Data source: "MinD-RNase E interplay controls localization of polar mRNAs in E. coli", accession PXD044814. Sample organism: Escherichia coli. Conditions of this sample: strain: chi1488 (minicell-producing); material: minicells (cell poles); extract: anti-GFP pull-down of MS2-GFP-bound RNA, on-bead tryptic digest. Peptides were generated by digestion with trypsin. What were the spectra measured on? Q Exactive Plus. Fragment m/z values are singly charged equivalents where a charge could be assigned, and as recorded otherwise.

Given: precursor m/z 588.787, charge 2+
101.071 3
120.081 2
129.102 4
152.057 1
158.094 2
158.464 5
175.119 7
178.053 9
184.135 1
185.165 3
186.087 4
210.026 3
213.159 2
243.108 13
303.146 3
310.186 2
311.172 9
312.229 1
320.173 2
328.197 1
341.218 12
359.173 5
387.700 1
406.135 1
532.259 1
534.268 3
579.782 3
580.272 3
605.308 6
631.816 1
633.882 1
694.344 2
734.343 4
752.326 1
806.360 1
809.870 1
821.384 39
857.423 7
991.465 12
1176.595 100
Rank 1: ANGLSEAMLDR
Conf.: 0.99
Modified residues: none | Molecular formula: C47H81N15O18S | Calculated mass: 1175.5605 Da | Matched intensity: 29% | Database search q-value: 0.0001 | Protein's organism: Escherichia coli | Precursor neutral mass: 1175.559 Da | Order not shown by the fragments: A1-N2, M8-D10
Identified fragments:
| m/z | ion |
|---|---|
| 158.094 | a2 |
| 175.119 | y1 |
| 186.087 | b2 |
| 243.108 | b3 |
| 534.268 | y4 |
| 579.782 | parent-H2O^2 |
| 580.272 | parent-NH3^2 |
| 605.308 | y5 |
| 734.343 | y6 |
| 821.384 | y7 |